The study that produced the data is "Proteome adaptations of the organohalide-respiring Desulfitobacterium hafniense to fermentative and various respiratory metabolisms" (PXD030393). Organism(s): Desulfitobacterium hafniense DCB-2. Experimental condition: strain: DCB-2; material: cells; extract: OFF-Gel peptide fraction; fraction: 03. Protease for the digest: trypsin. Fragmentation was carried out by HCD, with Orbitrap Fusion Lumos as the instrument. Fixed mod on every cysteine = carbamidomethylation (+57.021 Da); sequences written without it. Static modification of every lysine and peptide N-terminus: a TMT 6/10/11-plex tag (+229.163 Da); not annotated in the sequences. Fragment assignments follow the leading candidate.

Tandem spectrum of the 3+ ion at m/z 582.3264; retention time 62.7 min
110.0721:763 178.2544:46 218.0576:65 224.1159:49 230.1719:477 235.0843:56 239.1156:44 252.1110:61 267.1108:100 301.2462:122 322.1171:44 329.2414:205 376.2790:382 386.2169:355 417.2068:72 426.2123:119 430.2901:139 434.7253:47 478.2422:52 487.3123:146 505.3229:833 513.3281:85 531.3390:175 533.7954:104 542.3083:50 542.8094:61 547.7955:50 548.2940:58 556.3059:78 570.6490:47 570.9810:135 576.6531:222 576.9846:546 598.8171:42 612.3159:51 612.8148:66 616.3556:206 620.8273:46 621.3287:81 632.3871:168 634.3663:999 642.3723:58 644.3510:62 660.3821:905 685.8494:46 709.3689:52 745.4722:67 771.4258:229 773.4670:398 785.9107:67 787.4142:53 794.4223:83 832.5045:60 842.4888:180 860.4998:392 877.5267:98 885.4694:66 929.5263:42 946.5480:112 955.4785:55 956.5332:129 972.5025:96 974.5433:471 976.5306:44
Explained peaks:
376.2790	y1
505.3229	y2
634.3663	y3
771.4258	y4
386.2169	y4^2
885.4694	y5
972.5025	y6
329.2414	b1
430.2901	b2
531.3390	b3
660.3821	b4
773.4670	b5
860.4998	b6
974.5433	b7
556.3059	b8^2
620.8273	b9^2
487.3123	y2-H2O
616.3556	y3-H2O
434.7253	y5-NH3^2
955.4785	y6-NH3
478.2422	y6-NH3^2
598.8171	y8-H2O^2
513.3281	b3-H2O
642.3723	b4-H2O
842.4888	b6-H2O
956.5332	b7-H2O
547.7955	b8-NH3^2
612.3159	b9-NH3^2
301.2462	a1
632.3871	a4
745.4722	a5
832.5045	a6
946.5480	a7
576.6531	parent-NH3^3
224.1159	int(NH-CO)
239.1156	int(HE-CO)
252.1110	int(NH)
267.1108	int(HE)
110.0721	imm(H)
230.1719	intact tag
548.2940	b8-NH3^2 iso1
612.8148	b9-NH3^2 iso1
Leading candidate: VTTELSNHEEK
Match confidence: almost certain, 99%
Theoretical neutral mass: 1743.9409 Da | Share of listed intensity explained: 82% | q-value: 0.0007 | Species: Desulfitobacterium hafniense | Precursor neutral mass: 1743.957 Da | Order taken from the database: none